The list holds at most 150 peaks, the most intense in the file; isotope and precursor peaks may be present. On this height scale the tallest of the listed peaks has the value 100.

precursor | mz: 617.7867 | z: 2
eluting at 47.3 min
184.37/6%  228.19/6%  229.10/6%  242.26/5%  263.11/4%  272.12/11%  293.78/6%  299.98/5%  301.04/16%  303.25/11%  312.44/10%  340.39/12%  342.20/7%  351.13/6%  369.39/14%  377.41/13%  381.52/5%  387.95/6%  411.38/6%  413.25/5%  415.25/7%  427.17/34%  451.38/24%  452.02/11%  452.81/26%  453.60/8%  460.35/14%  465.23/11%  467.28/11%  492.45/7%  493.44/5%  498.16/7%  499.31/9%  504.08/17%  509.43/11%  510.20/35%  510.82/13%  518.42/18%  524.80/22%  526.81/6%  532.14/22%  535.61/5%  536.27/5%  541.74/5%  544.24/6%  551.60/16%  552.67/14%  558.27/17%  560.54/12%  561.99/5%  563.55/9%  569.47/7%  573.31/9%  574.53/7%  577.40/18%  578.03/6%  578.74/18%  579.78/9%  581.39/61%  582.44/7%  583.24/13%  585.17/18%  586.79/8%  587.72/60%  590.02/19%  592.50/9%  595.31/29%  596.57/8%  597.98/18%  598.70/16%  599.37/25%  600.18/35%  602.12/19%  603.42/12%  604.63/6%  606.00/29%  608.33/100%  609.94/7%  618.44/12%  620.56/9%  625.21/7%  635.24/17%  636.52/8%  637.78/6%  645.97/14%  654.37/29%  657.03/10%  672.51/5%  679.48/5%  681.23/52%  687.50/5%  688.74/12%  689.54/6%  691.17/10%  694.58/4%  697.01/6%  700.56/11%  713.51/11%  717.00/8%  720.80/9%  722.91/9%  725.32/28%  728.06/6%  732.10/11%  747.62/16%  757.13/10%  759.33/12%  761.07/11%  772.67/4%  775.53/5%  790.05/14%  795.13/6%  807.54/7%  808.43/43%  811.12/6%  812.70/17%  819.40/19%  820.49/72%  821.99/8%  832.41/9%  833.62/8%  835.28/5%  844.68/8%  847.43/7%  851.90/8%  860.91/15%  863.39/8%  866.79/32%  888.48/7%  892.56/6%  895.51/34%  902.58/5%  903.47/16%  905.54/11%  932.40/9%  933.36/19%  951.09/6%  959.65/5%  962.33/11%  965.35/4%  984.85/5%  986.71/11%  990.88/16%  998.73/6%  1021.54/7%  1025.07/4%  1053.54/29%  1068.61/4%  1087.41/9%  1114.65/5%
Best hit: TTSGYAGGLSSAY
Confidence: 99%
PTMs: none | Backbone bonds with an ion: 6 of 12 | From protein: Keratin, type II cytoskeletal 8 (KRT8, P05787) | Taxon: Homo sapiens | Measured neutral mass: 1233.559 Da | Peptide ends: one end was not made by the enzyme | Stretches of unproven order: T1-G4, G7-L9, S11-A12
Peak annotations: precursor-H2O++ 608.33, b6 581.39, b9 808.43, b5 510.20, y4 427.17, b10 895.51, y7 654.37, b12 1053.54, y8 725.32, y3 340.39, b3-H2O 272.12, y9 888.48, b6 iso1 582.44

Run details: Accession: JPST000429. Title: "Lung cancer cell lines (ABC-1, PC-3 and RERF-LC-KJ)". Sampled organism(s): Homo sapiens. Experimental condition: strain: ABC-1; material: cells; health: lung adenocarcinoma. Digestion was done with trypsin. Instrument: LTQ Orbitrap; fragmentation: CID. Fragments were measured at unit resolution, so match them within 0.5 m/z.